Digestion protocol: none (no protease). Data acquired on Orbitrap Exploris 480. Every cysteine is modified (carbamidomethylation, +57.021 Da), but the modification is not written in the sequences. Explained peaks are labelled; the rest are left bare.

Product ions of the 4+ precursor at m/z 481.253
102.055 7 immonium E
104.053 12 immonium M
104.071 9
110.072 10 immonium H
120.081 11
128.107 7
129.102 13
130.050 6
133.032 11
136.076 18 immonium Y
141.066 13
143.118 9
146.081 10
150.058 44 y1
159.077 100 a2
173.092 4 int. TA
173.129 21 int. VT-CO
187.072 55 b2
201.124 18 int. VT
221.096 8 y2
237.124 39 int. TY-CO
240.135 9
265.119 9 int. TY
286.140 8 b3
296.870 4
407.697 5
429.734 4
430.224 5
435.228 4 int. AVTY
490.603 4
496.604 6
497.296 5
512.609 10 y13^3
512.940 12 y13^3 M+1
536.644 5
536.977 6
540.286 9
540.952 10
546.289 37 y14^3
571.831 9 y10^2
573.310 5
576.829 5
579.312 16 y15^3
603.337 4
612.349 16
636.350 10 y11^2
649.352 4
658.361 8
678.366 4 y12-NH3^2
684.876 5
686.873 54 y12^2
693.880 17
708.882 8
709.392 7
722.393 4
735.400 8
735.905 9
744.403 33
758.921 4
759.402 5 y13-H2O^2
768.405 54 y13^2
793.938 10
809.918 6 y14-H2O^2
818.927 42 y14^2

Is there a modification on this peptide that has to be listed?
No, none.

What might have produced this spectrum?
{"DAVTYTEHAKRKTVTAM": 0.99}

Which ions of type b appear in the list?
b2 and b3.